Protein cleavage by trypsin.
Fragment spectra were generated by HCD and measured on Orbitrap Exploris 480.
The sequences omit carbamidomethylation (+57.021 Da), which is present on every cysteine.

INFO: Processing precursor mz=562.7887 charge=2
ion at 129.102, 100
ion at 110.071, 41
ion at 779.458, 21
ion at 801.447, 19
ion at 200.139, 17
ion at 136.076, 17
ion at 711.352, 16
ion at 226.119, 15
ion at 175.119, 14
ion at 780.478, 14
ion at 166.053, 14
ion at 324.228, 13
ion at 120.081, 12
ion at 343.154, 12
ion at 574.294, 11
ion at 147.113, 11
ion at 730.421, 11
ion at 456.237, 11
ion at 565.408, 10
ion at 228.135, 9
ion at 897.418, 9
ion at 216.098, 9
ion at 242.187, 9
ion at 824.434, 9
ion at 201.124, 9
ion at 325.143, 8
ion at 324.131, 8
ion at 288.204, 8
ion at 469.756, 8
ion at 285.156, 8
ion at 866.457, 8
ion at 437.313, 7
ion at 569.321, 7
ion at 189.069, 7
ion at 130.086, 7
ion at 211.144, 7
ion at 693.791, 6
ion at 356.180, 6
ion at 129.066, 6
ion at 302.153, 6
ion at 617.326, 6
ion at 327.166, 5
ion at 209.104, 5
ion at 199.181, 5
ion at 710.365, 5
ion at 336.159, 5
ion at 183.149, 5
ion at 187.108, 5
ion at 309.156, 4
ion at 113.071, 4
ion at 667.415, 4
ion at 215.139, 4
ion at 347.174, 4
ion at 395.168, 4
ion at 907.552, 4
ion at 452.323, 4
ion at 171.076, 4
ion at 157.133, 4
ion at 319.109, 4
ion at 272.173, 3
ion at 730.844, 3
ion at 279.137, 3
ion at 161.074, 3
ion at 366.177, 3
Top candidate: DAHALEEAIR
Probability: 85%
Could also be: anything else, probability 15%
Modified residues: none; Calculated monoisotopic mass: 1123.5622 Da; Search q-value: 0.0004; Precursor neutral mass: 1123.563 Da; Peptide ends: one end was not made by the enzyme; Order taken from the database: D1-A2, E6-A8
Identified fragments: 110.071 is imm H, 175.119 is y1, 288.204 is y2, 324.131 is b3, 395.168 is b4, 469.756 is y8 2+, 617.326 is y5, 801.447 is y7